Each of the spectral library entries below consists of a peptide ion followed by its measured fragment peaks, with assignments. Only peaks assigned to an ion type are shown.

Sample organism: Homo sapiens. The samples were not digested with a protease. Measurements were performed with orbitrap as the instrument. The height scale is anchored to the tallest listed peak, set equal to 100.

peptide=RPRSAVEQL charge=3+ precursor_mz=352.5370
84.045/47 (immonium E-H2O); 86.097/47 (immonium L/I); 101.071/9 (immonium Q);
102.055/5 (immonium E); 132.102/15 (y1); 243.134/9 (y2-NH3);
249.151/3 (b4^2+); 540.335/8 (a5); 551.305/7 (b5-NH3);
568.330/26 (b5); 639.404/52 (a6); 650.373/4 (b6-NH3);
667.395/100 (b6); 768.446/34 (a7); 778.432/17 (b7-H2O);
779.418/1 (b7-NH3); 796.441/82 (b7); 896.504/27 (a8);
906.489/26 (b8-H2O); 907.481/7 (b8-NH3); 924.497/30 (b8)
Probability: 99%

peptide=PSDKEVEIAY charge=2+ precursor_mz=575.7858
84.044/14 (immonium E-H2O); 84.081/16 (immonium K-NH3); 86.097/94 (immonium L/I);
102.055/11 (immonium E); 136.076/89 (immonium Y); 157.096/4 (a2);
157.132/3 (internal IA-CO); 182.081/100 (y1); 185.091/5 (b2);
185.128/3 (internal IA); 229.118/9 (internal EV); 253.118/44 (y2);
300.119/9 (b3); 393.185/6 (b7^2+); 428.215/6 (b4);
449.729/6 (b8^2+); 539.247/13 (b5-H2O); 557.255/14 (b5);
656.322/14 (b6); 767.365/3 (b7-H2O); 785.366/57 (b7);
870.456/28 (a8); 898.446/22 (b8); 969.491/17 (b9)
Probability: 99%

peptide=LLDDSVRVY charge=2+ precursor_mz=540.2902
86.097/100 (immonium L/I); 136.076/17 (immonium Y); 182.081/14 (y1);
199.180/35 (a2); 227.176/8 (b2); 344.142/3 (internal LDD);
536.316/2 (y4); 606.333/30 (y5-NH3); 623.351/18 (y5);
738.373/12 (y6); 853.401/48 (y7); 966.473/17 (y8)
Probability: 99%

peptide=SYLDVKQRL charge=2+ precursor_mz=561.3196
84.082/2 (immonium K-NH3); 86.097/19 (immonium L/I); 136.076/11 (immonium Y);
223.108/96 (a2); 229.118/2 (internal LD); 251.103/49 (b2);
272.682/2 (y4^2+); 288.201/4 (y2); 364.185/4 (b3);
392.180/2 (internal YLD); 416.261/15 (y3); 479.211/8 (b4);
527.324/1 (y4-NH3); 544.356/38 (y4); 552.320/1 (parent-H2O^2+);
626.393/2 (y5-NH3); 643.422/58 (y5); 741.426/5 (y6-NH3);
758.450/96 (y6); 871.534/100 (y7); 1034.603/11 (y8);
1121.631/49 (parent)
Probability: 99%